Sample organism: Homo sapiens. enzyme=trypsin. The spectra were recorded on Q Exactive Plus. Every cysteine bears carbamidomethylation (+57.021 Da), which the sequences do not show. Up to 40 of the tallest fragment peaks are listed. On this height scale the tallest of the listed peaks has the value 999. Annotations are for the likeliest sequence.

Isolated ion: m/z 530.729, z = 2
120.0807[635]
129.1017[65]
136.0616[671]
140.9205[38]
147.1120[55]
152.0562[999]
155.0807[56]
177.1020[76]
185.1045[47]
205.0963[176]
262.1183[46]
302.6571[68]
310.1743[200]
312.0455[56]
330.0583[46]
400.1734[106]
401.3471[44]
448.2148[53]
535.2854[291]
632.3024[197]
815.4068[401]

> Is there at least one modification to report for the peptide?
Yes, namely phosphorylation on S5.

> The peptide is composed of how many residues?
Residue count: 9.

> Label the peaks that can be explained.
mz,ion
120.0807,F immonium
129.1017,y1-H2O
147.1120,y1
155.0807,internal GP
177.1020,a2
205.0963,b2
262.1183,b3
302.6571,y5-H3PO4^2
310.1743,y2
400.1734,y6^2
535.2854,y4
815.4068,y8-H3PO4

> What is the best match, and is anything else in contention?
- FGGPS(ph)PQYK (prob. 99%)

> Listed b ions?
b2 and b3.

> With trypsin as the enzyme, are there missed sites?
It has none.

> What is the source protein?
Ubiquitin carboxyl-terminal hydrolase 54 (USP54, Q70EL1), residues 628 to 636.